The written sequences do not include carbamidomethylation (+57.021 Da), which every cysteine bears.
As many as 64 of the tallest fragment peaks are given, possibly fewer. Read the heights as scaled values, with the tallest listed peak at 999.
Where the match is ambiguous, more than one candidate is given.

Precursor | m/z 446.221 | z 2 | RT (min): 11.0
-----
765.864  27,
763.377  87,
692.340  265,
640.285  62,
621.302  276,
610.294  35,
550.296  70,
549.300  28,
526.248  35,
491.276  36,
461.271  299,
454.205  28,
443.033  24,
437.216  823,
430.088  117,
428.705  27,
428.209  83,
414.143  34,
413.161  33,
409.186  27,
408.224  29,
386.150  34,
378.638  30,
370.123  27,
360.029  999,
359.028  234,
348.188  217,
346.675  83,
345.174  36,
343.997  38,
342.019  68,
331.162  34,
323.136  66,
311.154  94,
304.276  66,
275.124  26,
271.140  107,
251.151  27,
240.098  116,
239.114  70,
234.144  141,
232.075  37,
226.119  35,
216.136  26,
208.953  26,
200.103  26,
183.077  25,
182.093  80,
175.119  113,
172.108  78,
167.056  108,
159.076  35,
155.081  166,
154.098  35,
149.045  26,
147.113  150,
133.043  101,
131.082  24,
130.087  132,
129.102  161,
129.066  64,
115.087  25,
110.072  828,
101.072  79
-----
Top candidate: QAACINSK, probability 0.99
Elemental formula: C35H62N12O13S
Monoisotopic mass: 890.4280 Da
Matched intensity: 47%
Bonds covered: 7 of 7
Source protein: RB-associated KRAB zinc finger protein (RBAK, Q9NYW8)
Position in protein: 101-108
Order taken from the database: none
Matched peaks: precursor-H2O++ 437.216; y4 461.271; y5 621.302; y6 692.340; y3 348.188; y1-H2O 129.102; y1 147.113; y2 234.144; y1-NH3 130.087; b3 271.140; imm. C(cam) 133.043; y5++ 311.154; y7 763.377; y6++ 346.675; b2-H2O 182.093; a1 101.072; a2 172.108; b6-H2O 640.285; AC internal 232.075; b5-H2O 526.248; b4-NH3 414.143; y3-NH3 331.162; b4-H2O 413.161; b2 200.103; y2-H2O 216.136; b2-NH3 183.077

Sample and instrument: In terms of species, the sample is from Homo sapiens. Conditions of this sample: strain: U2OS; material: cells; method: Q Exactive HF; fraction: F1. The proteins underwent trypsin digestion. Fragmented by HCD.